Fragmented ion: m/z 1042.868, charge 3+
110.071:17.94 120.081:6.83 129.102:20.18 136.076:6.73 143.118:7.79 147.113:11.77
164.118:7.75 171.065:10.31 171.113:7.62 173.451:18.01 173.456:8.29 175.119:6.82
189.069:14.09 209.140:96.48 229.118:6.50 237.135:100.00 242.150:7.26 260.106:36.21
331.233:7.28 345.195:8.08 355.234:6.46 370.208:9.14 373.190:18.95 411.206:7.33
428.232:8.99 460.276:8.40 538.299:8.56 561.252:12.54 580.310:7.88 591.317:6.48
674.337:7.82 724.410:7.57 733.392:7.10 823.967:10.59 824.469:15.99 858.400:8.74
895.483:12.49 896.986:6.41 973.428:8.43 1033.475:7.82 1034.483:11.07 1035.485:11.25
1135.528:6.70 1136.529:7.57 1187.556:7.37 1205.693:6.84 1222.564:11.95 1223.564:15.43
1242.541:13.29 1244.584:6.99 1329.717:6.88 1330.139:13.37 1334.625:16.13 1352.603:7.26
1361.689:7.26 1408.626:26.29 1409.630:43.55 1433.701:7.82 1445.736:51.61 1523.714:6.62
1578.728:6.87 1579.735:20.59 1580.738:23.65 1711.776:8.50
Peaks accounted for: [(147.113, "y1"), (580.310, "y5"), (858.400, "y7"), (973.428, "y8"), (1187.556, "y10"), (1334.625, "y11"), (1433.701, "y12"), (1361.689, "y24 2+"), (1445.736, "y26 2+"), (237.135, "b2"), (896.986, "b17 2+"), (129.102, "y1-H2O"), (209.140, "a2"), (355.234, "int(LQL)"), (370.208, "int(QLQ)"), (538.299, "int(PAPSGK)"), (110.071, "imm. H"), (120.081, "imm. F"), (136.076, "imm. Y")]
Sequence: HVPAPSGKPENPLQLQVFTLDYDNYVGK (prob. 90%)
Modified residues: none
Intensity explained: 43%
Cleavages seen: 9 of 27
Protein's organism: Sulfurospirillum multivorans
Precursor neutral mass: 3125.582 Da
Probable co-eluting peptide: GMALMGIGESTGEDAAMEAIK (2+), giving b2 189.069, b3 260.106, y3 331.233, b4 373.190, y4 460.276, b6 561.252, y5 591.317, b7 674.337, y7 733.392, y10 1034.483, y11 1135.528, y12 1222.564, y14 1408.626, y16 1578.728

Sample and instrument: The study's record names Sulfurospirillum multivorans and Sulfurospirillum cavolei NBRC 109482. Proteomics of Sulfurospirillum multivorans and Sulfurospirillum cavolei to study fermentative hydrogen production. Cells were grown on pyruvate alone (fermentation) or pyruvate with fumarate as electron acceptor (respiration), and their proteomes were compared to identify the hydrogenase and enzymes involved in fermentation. Conditions of this sample: material: cells; extract: crude extract, short SDS gel cleanup. The protein sample was treated with trypsin for digestion. The measurements used Orbitrap Fusion as the mass spectrometer and HCD for fragmentation.